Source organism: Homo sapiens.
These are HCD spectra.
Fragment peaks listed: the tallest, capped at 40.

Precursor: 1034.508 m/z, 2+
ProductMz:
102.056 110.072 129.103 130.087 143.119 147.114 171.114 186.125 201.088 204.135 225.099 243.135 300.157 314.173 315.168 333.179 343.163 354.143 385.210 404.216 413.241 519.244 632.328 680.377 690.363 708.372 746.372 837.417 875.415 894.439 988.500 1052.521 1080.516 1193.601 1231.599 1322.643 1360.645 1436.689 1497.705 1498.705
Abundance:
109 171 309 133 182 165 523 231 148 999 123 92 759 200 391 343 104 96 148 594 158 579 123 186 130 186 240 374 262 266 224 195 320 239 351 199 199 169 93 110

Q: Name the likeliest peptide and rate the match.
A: VAELASHEGWLENIDAEGK [very high]

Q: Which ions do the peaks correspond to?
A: y1 +K (147.114) | y2 +G (204.135) | y3 +E (333.179) | y4 +A (404.216) | y5 +D (519.244) | y6 +I (632.328) | y7 +N (746.372) | y8 +E (875.415) | y9 +L (988.500) | y11 +GW (1231.599) | y12 +E (1360.645) | y13 +H (1497.705) | b2 +VA (171.114) | b3 +E (300.157) | b4 +L (413.241) | b7 +ASH (708.372) | b8 +E (837.417) | b9 +G (894.439) | b10 +W (1080.516) | b11 +L (1193.601) | b12 +E (1322.643) | b13 +N (1436.689) | y1-H2O (129.103) | y1-NH3 (130.087) | y2-H2O (186.125) | y3-H2O (315.168) | b7-H2O (690.363) | a2 (143.119) | a7 (680.377) | a10 (1052.521) | AE internal (201.088) | SH internal (225.099) | EL internal (243.135) | AEL internal (314.173) | NID internal (343.163) | SHE internal (354.143) | AELA internal (385.210) | imm E (102.056) | imm H (110.072) | y13 M+1 (1498.705)

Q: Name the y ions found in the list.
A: y1, y2, y3, y4, y5, y6, y7, y8, y9, y11, y12 and y13.